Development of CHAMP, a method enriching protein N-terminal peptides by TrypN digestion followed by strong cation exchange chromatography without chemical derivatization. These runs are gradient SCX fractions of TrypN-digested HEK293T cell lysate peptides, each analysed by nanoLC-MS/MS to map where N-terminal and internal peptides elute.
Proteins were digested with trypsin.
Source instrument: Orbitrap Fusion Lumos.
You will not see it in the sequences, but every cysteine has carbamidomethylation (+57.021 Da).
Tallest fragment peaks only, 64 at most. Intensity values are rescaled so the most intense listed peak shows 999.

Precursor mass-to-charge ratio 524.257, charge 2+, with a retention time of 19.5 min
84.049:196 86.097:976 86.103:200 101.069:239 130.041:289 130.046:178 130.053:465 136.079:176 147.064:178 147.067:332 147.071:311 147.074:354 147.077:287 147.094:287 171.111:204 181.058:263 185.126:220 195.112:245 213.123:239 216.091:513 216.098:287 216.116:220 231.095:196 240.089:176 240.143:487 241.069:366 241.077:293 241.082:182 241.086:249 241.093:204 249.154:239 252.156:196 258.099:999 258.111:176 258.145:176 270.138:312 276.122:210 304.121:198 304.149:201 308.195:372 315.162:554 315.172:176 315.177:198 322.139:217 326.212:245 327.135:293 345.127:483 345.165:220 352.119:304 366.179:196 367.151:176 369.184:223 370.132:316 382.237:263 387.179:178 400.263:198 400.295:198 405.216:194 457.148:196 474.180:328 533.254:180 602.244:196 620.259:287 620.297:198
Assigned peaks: 147.077 y1, 276.122 y2, 620.259 y5, 258.145 b3, 315.162 b4, 130.053 y1-NH3, 258.111 y2-H2O, 602.244 y5-H2O, 240.143 b3-H2O, 474.180 internal-SQEE, 86.097 immonium L/I, 101.069 immonium Q
Top candidate: GSLGISQEEQ (confidence 99%)
Elemental formula: C42H70N12O19; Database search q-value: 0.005; Observed mass: 1046.499 Da